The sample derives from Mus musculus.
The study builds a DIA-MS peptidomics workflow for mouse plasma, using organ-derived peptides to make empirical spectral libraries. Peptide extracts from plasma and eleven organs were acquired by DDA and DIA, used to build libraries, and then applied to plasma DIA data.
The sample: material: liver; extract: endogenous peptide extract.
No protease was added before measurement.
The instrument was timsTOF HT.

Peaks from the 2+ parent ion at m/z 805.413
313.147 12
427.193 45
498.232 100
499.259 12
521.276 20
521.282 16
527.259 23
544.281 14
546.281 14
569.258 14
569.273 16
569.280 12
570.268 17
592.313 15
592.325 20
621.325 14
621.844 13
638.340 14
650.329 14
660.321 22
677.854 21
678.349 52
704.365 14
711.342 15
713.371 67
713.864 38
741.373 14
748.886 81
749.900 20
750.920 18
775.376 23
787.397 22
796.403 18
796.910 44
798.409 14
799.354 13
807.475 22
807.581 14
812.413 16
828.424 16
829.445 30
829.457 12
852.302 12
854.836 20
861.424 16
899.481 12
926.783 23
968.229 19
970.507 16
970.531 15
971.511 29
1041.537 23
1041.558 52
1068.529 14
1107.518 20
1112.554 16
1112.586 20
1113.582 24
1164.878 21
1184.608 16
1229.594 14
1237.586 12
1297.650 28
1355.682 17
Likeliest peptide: [+42.0106]-AAAGGGAAAAAGRAYSFK
Certainty: confident
PTMs: acetylation on the N-terminus
Molecular formula: C70H108N22O22
Intensity explained: 47%
Bond coverage: 12 of 17
Protein match: Ras-related protein Rab-21 (Rab21, P35282)
Neutral mass: 1608.811 Da
Order not shown by the fragments: G12-A14, S16-K18
Marked peaks: 544.281: y4+; 828.424: y7+; 899.481: y8+; 970.507: y9+; 1041.558: y10+; 521.276: y10++; 1112.586: y11+; 592.313: y12++; 1297.650: y14+; 677.854: y15++; 713.371: y16++; 748.886: y17++; 313.147: b4+; 427.193: b6+; 498.232: b7+; 569.273: b8+; 711.342: b10+; 1229.594: b15+; 527.259: y4-NH3+; 704.365: y16-H2O++; 796.403: parent-H2O++; 796.910: parent-NH3++; 1113.582: y11+ M+1